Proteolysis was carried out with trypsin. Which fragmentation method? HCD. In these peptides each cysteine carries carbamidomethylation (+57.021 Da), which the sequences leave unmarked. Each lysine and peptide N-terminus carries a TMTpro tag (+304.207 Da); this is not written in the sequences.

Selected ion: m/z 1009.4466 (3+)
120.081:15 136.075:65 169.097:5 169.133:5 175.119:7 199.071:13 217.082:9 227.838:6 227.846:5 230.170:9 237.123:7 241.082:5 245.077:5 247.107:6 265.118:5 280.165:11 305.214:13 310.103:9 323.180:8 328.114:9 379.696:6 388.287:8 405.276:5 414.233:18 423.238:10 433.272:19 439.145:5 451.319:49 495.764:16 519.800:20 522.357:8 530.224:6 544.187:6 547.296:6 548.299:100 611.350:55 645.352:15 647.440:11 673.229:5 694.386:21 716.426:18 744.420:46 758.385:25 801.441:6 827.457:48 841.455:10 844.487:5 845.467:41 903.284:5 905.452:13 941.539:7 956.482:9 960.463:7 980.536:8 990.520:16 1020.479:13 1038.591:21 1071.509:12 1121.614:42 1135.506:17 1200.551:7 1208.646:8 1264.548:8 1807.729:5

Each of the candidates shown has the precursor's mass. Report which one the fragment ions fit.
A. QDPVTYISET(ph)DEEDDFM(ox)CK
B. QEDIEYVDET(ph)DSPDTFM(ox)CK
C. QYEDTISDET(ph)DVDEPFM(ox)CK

A (QDPVTYISET(ph)DEEDDFM(ox)CK). Ion types: b and y; matched: 15 for A, 6 for B and 6 for C.

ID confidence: 0.95
Lower-ranked matches: QDPVTYIS(ph)ETDEEDDFM(ox)CK (0.05)
Explained peaks, taking the likeliest candidate: {"120.081": "immonium F", "136.075": "immonium Y", "199.071": "int. SE-H2O", "217.082": "int. SE", "237.123": "int. TY-CO", "245.077": "int. DE", "247.107": "int. TY-H2O", "265.118": "int. TY", "305.214": "tag ion", "379.696": "y3^2+", "405.276": "a1", "433.272": "b1", "451.319": "y1", "548.299": "b2", "611.350": "y2", "645.352": "b3", "694.386": "y3-CH4SO", "716.426": "a4", "744.420": "b4", "758.385": "y3", "827.457": "b5-H2O", "841.455": "y4-CH4SO", "845.467": "b5", "905.452": "y4", "956.482": "y5-CH4SO", "990.520": "b6-H2O", "1020.479": "y5", "1071.509": "y6-CH4SO", "1121.614": "b7", "1135.506": "y6", "1200.551": "y7-CH4SO", "1208.646": "b8", "1264.548": "y7", "1807.729": "y12-H3PO4"}